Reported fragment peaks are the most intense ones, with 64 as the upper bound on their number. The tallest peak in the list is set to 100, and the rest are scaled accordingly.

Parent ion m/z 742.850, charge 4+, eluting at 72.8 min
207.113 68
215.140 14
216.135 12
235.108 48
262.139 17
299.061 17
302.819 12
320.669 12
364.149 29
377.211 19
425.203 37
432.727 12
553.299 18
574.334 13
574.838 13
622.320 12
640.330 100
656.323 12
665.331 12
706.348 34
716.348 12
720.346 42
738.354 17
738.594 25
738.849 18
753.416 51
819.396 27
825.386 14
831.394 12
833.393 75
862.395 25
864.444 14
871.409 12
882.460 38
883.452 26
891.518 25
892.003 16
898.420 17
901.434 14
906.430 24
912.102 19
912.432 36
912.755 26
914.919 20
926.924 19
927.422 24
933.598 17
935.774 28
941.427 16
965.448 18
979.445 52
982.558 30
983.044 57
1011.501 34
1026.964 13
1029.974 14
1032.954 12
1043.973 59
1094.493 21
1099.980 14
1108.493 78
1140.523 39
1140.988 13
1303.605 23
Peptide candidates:
1. YAELLVSQGVVNQPEYEEEISKYDK and a calcium ion in place of two protons (+37.947 Da), position not fixed by the fragments [0.90]
Species: Mus musculus
Fragment assignments:
207.113 68 a2
215.140 14 unassigned
216.135 12 int SK
235.108 48 b2
262.139 17 y2
299.061 17 unassigned
302.819 12 unassigned
320.669 12 y5^2+
364.149 29 b3
377.211 19 y6^2+
425.203 37 y3
432.727 12 y7-18^2+
553.299 18 y4
574.334 13 unassigned
574.838 13 unassigned
622.320 12 y5-18
640.330 100 y5
656.323 12 unassigned
665.331 12 unassigned
706.348 34 unassigned
716.348 12 unassigned
720.346 42 unassigned
738.354 17 prec-18^4+
738.594 25 prec-17^4+
738.849 18 prec-17^4+ iso1
753.416 51 y6
819.396 27 unassigned
825.386 14 unassigned
831.394 12 y21^3+
833.393 75 unassigned
862.395 25 unassigned
864.444 14 y7-18
871.409 12 unassigned
882.460 38 y7
883.452 26 unassigned
891.518 25 unassigned
892.003 16 unassigned
898.420 17 unassigned
901.434 14 unassigned
906.430 24 unassigned
912.102 19 y23^3+
912.432 36 y23^3+ iso1
912.755 26 unassigned
914.919 20 unassigned
926.924 19 unassigned
927.422 24 unassigned
933.598 17 unassigned
935.774 28 y24^3+
941.427 16 unassigned
965.448 18 unassigned
979.445 52 unassigned
982.558 30 unassigned
983.044 57 unassigned
1011.501 34 y8
1026.964 13 unassigned
1029.974 14 unassigned
1032.954 12 y17^2+
1043.973 59 unassigned
1094.493 21 unassigned
1099.980 14 unassigned
1108.493 78 unassigned
1140.523 39 unassigned
1140.988 13 unassigned
1303.605 23 y10

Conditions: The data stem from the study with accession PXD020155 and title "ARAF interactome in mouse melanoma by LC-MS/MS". The sample derives from Mus musculus. Sample details: strain: NRAS-mutated mouse melanoma cells; material: cultured melanoma cells; medium: HAM F-12 with 10% fetal bovine serum; extract: anti-ARAF immunoprecipitation, on-bead tryptic digest. Cleavage enzyme: trypsin. These are HCD spectra acquired on Q Exactive HF-X.